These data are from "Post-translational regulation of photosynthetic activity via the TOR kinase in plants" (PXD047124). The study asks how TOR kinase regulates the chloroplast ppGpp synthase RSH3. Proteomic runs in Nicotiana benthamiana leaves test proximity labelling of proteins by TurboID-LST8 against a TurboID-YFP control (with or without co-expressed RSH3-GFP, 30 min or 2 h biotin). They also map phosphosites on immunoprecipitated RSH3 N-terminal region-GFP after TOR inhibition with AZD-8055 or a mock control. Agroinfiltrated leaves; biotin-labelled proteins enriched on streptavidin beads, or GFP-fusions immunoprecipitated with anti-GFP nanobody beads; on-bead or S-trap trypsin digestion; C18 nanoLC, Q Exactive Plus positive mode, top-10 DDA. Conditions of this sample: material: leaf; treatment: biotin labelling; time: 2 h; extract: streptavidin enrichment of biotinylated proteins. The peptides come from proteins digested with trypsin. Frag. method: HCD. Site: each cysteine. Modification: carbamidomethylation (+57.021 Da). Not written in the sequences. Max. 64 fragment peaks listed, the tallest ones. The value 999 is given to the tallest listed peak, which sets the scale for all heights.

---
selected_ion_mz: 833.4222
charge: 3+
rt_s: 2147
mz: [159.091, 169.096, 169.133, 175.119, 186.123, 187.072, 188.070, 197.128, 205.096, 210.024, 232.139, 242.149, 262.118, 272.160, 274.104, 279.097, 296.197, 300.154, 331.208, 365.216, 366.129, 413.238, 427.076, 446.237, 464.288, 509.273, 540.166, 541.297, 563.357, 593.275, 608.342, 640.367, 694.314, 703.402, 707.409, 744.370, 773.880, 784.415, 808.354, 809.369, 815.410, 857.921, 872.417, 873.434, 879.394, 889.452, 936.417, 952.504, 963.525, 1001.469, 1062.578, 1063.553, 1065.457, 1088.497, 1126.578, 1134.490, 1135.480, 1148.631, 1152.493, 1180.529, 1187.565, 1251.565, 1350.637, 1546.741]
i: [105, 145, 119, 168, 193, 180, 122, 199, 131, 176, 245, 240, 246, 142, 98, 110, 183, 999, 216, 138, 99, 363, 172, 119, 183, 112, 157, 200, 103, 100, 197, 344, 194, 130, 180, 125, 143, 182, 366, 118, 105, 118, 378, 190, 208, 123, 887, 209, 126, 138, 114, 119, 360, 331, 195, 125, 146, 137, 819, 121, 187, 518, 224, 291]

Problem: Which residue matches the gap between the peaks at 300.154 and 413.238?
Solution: Taking the difference yields 113.084, in agreement with leucine or isoleucine (L/I), residue mass 113.084.

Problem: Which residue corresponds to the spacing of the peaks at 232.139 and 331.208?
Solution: A gap of 99.069 fits valine (V), residue mass 99.068.

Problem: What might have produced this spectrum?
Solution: DAILQVGSPAPVVVSEGANTM[+15.9949]DVGR
Assignment confidence: 99%

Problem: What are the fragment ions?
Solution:
| m/z | ion |
|---|---|
| 169.10 | internal PA |
| 169.13 | internal PV-CO |
| 175.12 | y1 |
| 187.07 | b2 |
| 197.13 | internal PV |
| 232.14 | y2 |
| 242.15 | internal LQ |
| 272.16 | a3 |
| 274.10 | internal SEG |
| 296.20 | internal PVV |
| 300.15 | b3 |
| 331.21 | y3 |
| 365.22 | internal PAPV |
| 413.24 | b4 |
| 446.24 | y4 |
| 464.29 | internal PAPVV |
| 541.30 | b5 |
| 563.36 | internal PAPVVV |
| 593.28 | y5 |
| 640.37 | b6 |
| 694.31 | y6 |
| 773.88 | y15^2 |
| 784.42 | b8 |
| 808.35 | y7 |
| 857.92 | y17^2 |
| 872.42 | y9-CH4SO |
| 879.39 | y8 |
| 936.42 | y9 |
| 952.50 | b10 |
| 1065.46 | y10 |
| 1088.50 | y11-CH4SO |
| 1134.49 | y11-H2O |
| 1135.48 | y11-NH3 |
| 1148.63 | b12 |
| 1152.49 | y11 |
| 1187.57 | y12-CH4SO |
| 1251.57 | y12 |
| 1350.64 | y13 |
| 1546.74 | y15 |

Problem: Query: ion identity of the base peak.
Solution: mz=300.154; ion=b3; description=the first 3 residues (DAI), charge 1+

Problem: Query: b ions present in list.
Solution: b2, b3, b4, b5, b6, b8, b10 and b12.

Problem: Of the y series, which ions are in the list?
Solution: y1, y2, y3, y4, y5, y6, y7, y8, y9, y10, y11, y12, y13, y15 and y17.